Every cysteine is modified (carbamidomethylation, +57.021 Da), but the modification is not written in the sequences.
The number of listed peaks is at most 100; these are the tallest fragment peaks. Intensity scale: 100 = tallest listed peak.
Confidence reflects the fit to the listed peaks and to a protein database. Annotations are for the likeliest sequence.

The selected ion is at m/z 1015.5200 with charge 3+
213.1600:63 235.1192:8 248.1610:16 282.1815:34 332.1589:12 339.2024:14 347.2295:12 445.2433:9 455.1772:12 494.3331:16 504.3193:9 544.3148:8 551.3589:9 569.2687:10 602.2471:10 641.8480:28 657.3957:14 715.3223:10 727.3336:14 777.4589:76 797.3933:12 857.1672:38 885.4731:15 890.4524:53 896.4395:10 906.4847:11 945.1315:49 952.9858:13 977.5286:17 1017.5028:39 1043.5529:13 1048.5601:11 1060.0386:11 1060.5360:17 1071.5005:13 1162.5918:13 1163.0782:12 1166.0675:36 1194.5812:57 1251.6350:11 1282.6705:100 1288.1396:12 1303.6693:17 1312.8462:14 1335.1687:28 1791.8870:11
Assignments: y2 at 248.1610; y3 at 347.2295; y7 at 777.4589; y8 at 906.4847; y9 at 977.5286; y10 at 1048.5601; y12 at 1282.6705; y12^2+ at 641.8480; y20^2+ at 1060.0386; y22^2+ at 1166.0675; y23^2+ at 1194.5812; y26^2+ at 1335.1687; y26^3+ at 890.4524; b2 at 213.1600; b5 at 544.3148; b6 at 657.3957; y8-17^2+ at 445.2433; int(PH) at 235.1192; int(PAL) at 282.1815; int(YPA) at 332.1589; int(PALG) at 339.2024; y20^2+ isotope at 1060.5360
Suggested sequence: VLYPALGPDGSALFDM(ox)VPHAAEPGYLVTK (0.90)
PTMs: oxidation on M16
Elemental formula: C141H214N32O41S
Theoretical neutral mass: 3043.5365 Da
Precursor error: +0.5 ppm
Share of listed intensity explained: 62%
Source protein: Protocadherin gamma-B4 (PCDHGB4, Q9UN71)
Location: 560-588
Species: Homo sapiens
Measured neutral mass: 3043.538 Da
Order not fixed by the main ion series: V1-L2, P4-A5, P8-D9, G10-V17, P18-H19, P23-L26, T28-K29

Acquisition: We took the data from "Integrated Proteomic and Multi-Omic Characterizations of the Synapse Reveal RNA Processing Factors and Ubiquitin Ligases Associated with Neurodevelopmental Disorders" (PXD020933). The study's record names Homo sapiens and Mus musculus. Sample conditions: strain: hiPSC-derived induced neurons; material: induced neurons; time: 3 weeks; extract: postsynaptic density fraction. Protease used: trypsin. Which instrument and fragmentation? Q Exactive and HCD.